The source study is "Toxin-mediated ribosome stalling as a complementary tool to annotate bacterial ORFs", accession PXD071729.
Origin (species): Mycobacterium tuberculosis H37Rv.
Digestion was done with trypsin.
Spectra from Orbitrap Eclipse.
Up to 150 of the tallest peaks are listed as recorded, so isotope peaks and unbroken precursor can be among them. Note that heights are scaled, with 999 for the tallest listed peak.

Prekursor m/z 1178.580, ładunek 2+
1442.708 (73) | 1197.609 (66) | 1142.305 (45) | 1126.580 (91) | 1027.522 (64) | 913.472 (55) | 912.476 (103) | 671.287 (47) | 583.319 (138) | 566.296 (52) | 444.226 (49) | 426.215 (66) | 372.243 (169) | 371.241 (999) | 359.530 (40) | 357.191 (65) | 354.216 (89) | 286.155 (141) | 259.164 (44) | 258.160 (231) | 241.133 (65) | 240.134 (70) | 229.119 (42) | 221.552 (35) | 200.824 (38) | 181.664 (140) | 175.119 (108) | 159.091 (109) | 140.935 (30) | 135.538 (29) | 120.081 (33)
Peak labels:
imm. W: 159.091
y1: 175.119
internal VE: 229.119
a2: 258.160
a2 iso1: 259.164
b2: 286.155
y3-NH3: 354.216
b3: 357.191
y3: 371.241
y3 iso1: 372.243
b4-H2O: 426.215
b4: 444.226
y5-NH3: 566.296
y5: 583.319
y8: 912.476
y8 iso1: 913.472
y10: 1126.580
y11: 1197.609
Potential peptides:
1. WVASVEELMNAVDESIPDPVR (prob. 99%)
Modifications: none; Chemical formula: C103H162N26O35S; Theoretical neutral mass: 2355.1417 Da; Intensity explained: 79%; Cleavages seen: 9 of 20; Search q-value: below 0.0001; Protein match: Elongation factor Tu (tuf, P9WNN1); Protein positions: 186-206; Organism: Mycobacterium tuberculosis; Stretches of unproven order: W1-V2, V5-N10, V12-D13, E14-I16, P17-D18, P19-V20